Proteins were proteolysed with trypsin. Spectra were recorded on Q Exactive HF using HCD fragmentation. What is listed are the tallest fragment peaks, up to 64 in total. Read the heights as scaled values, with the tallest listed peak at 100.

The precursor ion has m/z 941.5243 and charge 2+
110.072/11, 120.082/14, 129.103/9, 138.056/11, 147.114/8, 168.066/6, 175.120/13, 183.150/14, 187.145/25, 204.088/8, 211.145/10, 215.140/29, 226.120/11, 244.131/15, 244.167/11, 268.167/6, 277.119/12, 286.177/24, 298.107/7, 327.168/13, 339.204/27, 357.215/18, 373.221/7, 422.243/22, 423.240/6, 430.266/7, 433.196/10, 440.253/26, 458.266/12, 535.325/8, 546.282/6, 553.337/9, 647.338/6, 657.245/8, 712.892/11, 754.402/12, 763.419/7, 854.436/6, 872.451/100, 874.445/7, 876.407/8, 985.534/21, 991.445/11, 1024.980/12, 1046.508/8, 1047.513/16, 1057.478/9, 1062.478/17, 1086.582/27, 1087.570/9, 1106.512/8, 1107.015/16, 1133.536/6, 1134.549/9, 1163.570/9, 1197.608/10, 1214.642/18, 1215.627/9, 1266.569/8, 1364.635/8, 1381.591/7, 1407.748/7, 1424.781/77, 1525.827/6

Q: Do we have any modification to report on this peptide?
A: No reportable modification.

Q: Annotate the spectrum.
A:
147.11 y1 +K
244.17 y2 +P
647.34 y6
872.45 y8 +PQ
985.53 y9 +L
1086.58 y10 +T
1214.64 y11 +Q
1424.78 y13 +PI
712.89 y13 2+
1525.83 y14 +T
763.42 y14 2+
215.14 b2 +TI
286.18 b3 +A
357.22 b4 +A
458.27 b5 +T
129.10 y1-H2O
854.44 y8-H2O
1197.61 y11-NH3
1407.75 y13-NH3
268.17 b3-H2O
339.20 b4-H2O
440.25 b5-H2O
187.15 a2
430.27 a5
183.15 PI-CO internal
211.15 PI internal
226.12 PQ internal
244.13 AAT internal
553.34 PIQTL internal

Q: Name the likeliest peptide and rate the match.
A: TIAATPIQTLPQSQSTPK (near certain, 99%)

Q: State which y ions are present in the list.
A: y1, y2, y6, y8, y9, y10, y11, y13 and y14.